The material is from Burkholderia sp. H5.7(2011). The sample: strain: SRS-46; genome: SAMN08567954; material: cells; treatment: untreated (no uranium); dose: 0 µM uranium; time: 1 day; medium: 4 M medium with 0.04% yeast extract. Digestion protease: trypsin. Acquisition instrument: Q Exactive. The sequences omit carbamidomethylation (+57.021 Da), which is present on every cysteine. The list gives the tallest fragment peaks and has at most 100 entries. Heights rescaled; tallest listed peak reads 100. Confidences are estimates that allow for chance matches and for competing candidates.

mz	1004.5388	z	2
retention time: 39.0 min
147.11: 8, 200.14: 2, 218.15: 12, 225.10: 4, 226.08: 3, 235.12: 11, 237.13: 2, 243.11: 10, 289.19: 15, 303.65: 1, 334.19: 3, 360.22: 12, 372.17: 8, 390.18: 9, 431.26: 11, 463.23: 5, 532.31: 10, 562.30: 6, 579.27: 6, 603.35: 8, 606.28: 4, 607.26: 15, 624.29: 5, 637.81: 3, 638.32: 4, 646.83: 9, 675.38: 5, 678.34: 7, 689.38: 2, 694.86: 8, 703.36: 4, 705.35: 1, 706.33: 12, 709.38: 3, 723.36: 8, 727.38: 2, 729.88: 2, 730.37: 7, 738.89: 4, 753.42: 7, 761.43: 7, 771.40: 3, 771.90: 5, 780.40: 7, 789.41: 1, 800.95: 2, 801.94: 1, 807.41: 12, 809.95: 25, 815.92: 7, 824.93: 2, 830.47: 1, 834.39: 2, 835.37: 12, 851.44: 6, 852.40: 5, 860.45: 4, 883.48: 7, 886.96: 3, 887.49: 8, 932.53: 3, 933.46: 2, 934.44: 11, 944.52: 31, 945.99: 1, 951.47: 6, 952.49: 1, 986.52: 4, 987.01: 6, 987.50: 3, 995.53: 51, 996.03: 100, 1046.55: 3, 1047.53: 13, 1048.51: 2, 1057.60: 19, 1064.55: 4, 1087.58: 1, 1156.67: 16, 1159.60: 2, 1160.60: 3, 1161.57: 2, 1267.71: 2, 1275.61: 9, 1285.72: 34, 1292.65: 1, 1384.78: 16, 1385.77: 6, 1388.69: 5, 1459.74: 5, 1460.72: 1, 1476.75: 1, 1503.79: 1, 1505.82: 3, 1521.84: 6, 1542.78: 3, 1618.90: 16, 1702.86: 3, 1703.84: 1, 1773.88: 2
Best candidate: QNFPHVEVIGGNIATAAAAK
Match confidence: very high, 99%
Formula: C89H142N26O27 | Calculated mass: 2007.0538 Da | Error: +4.6 ppm | Intensity explained: 89% | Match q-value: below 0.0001
Marked peaks:
y1 +K: 147.11
y2 +A: 218.15
y3 +A: 289.19
y4 +A: 360.22
y5 +A: 431.26
y6 +T: 532.31
y7 +A: 603.35
y9 +NI: 830.47
y10 +G: 887.49
y11 +G: 944.52
y12 +I: 1057.60
y13 +V: 1156.67
y14 +E: 1285.72
y15 +V: 1384.78
y16 +H: 1521.84
y16++: 761.43
y17 +P: 1618.90
y17++: 809.95
y18++ +F: 883.48
b2 +QN: 243.11
b3 +F: 390.18
b5 +PH: 624.29
b6 +V: 723.36
b7 +E: 852.40
b8 +V: 951.47
b9 +I: 1064.55
b12 +GGN: 1292.65
b12++: 646.83
b13++ +I: 703.36
b14 +A: 1476.75
b14++: 738.89
b15++ +T: 789.41
b16++ +A: 824.93
b17++ +A: 860.45
y2-H2O: 200.14
y14-H2O: 1267.71
y17-H2O++: 800.95
b2-H2O: 225.10
b2-NH3: 226.08
b3-H2O: 372.17
b5-H2O: 606.28
b5-NH3: 607.26
b6-H2O: 705.35
b6-NH3: 706.33
b7-H2O: 834.39
b7-NH3: 835.37
b8-H2O: 933.46
b8-NH3: 934.44
b9-H2O: 1046.55
b9-NH3: 1047.53
b11-H2O: 1160.60
b11-NH3: 1161.57
b12-NH3: 1275.61
b12-H2O++: 637.81
b12-NH3++: 638.32
b13-NH3: 1388.69
b13-NH3++: 694.86
b14-NH3: 1459.74
b14-H2O++: 729.88
b14-NH3++: 730.37
b15-H2O++: 780.40
b16-H2O++: 815.92
b17-NH3: 1702.86
b17-H2O++: 851.44
b18-NH3: 1773.88
b18-H2O++: 886.96
parent-H2O++: 995.53
parent-NH3++: 996.03
int. PH: 235.12
int. HV: 237.13
int. PHV: 334.19
int. PHVE: 463.23
int. PHVEV: 562.30
int. PHVEVI: 675.38